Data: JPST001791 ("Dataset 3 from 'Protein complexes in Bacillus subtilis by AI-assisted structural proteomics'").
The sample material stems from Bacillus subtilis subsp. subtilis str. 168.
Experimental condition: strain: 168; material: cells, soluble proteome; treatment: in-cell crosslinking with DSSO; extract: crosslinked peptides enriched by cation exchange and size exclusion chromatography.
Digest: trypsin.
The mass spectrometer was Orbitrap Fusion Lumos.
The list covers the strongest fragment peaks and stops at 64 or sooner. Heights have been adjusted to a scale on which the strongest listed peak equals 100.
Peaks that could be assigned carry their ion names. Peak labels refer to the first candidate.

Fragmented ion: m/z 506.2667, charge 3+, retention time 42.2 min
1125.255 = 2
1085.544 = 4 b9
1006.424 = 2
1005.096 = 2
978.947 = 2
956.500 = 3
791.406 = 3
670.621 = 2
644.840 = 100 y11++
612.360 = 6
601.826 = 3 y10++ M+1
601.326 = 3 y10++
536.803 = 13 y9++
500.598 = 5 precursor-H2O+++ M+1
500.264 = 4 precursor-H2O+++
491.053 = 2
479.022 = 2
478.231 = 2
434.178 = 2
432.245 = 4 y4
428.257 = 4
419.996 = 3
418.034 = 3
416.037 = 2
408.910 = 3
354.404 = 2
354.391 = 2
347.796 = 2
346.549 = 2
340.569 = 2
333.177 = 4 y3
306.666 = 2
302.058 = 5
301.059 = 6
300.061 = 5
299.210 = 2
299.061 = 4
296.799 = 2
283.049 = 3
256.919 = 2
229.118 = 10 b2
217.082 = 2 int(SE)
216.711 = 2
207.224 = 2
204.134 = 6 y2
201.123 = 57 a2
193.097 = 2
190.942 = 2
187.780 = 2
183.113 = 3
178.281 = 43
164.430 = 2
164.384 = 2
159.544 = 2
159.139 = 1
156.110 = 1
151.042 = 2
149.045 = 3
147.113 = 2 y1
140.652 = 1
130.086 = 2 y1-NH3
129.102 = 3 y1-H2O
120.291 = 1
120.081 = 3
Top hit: DISEIREELVEGK
Reliability: confident, 99%
Modified residues: none
Chemical formula: C64H109N17O25
Calculated mass: 1515.7781 Da
Error: +0.1 ppm
Backbone bonds with an ion: 7 of 12
Protein's organism: Bacillus subtilis
Precursor neutral mass: 1515.778 Da